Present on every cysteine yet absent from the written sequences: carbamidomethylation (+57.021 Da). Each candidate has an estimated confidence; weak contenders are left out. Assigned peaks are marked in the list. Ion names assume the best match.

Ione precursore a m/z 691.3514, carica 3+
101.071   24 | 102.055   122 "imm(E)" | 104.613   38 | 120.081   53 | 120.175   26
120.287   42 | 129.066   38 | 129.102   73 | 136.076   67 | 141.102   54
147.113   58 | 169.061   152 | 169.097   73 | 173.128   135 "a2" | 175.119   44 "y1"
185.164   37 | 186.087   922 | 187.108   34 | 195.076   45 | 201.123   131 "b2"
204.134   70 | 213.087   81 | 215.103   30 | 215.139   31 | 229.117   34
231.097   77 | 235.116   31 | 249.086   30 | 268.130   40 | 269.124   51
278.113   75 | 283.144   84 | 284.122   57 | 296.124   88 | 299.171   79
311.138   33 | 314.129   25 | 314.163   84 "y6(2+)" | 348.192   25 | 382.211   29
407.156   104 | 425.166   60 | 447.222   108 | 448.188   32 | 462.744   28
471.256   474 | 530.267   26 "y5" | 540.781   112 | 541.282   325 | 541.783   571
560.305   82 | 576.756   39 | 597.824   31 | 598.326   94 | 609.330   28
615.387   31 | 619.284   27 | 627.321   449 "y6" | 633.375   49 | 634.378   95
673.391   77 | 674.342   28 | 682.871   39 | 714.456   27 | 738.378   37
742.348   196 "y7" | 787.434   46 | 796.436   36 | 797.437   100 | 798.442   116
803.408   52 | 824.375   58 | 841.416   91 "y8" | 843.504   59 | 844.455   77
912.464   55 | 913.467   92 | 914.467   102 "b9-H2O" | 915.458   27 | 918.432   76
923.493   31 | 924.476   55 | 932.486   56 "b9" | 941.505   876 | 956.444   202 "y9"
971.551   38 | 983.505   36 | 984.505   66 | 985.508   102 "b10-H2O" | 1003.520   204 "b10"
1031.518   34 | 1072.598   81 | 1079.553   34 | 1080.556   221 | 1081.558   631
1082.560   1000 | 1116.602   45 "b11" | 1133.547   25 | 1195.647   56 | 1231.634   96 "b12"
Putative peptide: SIIPHPSAEAIDVDPNSGPR
ID confidence: 90%
Alternatives: none
Precursor error: -0.5 ppm; Backbone bonds with an ion: 9 of 19; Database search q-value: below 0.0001; Measured neutral mass: 2071.032 Da

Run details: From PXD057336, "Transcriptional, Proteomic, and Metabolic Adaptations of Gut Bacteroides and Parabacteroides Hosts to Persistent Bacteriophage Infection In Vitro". Digestion was done with trypsin. The instrument in this experiment was Orbitrap Exploris 480; ions were fragmented by HCD.